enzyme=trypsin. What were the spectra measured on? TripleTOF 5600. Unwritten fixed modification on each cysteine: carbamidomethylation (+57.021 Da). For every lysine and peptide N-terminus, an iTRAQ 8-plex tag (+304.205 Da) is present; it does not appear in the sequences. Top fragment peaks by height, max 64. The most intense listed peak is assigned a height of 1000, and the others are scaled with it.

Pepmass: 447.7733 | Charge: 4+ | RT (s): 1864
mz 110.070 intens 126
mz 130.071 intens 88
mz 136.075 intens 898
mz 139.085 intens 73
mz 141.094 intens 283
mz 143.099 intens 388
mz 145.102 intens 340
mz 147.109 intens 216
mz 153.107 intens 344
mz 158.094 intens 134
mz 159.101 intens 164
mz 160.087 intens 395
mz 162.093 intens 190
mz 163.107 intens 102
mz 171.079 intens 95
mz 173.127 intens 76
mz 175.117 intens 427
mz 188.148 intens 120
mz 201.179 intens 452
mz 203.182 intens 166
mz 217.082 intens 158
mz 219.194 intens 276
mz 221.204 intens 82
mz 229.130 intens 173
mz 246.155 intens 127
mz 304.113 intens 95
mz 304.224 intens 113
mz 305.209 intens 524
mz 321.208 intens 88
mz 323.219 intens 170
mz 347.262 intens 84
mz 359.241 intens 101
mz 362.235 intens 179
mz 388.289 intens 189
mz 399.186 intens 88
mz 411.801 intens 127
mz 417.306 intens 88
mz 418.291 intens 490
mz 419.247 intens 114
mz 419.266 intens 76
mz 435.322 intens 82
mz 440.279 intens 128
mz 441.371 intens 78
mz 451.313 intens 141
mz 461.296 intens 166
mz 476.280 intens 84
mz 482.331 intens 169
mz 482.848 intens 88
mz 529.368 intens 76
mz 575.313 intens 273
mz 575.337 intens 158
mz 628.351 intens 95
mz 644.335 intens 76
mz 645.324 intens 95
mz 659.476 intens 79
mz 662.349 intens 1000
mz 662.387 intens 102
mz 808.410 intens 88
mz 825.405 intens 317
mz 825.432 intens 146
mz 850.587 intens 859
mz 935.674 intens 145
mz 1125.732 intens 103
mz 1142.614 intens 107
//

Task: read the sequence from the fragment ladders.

The precursor's neutral mass is 1787.064 Da, given m/z 447.7733 and charge 4+.

Reading from the C-terminal end, the y series starts at water plus a proton (19.018):
y1 175.117: +156.099 = R
y2 246.155: +71.038 = A
y3 359.241: +113.086 = L/I
y5 575.313: +216.072 = a gap that may be D + T, or E + S (this step gives no order)
y6 662.349: +87.036 = S
y7 825.405: +163.056 = Y
What is left from the last y ion to MH+: 962.67 = an unresolved gap

b ladder as read from the N-terminus, with a proton (1.007) as the base:
b1 418.291: +417.284 = L/I with the terminal +304.21
b2 850.587: +432.296 = K(+304.21)

b 850.587 plus y 825.405 differs from the neutral mass plus two protons by 113.09 = L/I

So far the sequence reads LKLYS(216.072 Da)LAR, with masses in place of the unread parts. Mass does not tell L from I, so L stands for either.

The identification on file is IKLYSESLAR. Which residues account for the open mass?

216.072 Da is ES, whose residues add up to 216.075.
Calculated mass 1787.077 Da; observed 1787.064 Da.

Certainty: 99%
Marked peaks: {"imm(Y)": 136.075, "y1-NH3": 158.094, "y1": 175.117, "y2-NH3": 229.130, "y2": 246.155, "int. SES": 304.113, "whole tag": 305.209, "y3": 359.241, "b1": 418.291, "y5": 575.313, "y6-H2O": 644.335, "y6-NH3": 645.324, "y6": 662.349, "y7": 825.405, "b2": 850.587, "a3": 935.674}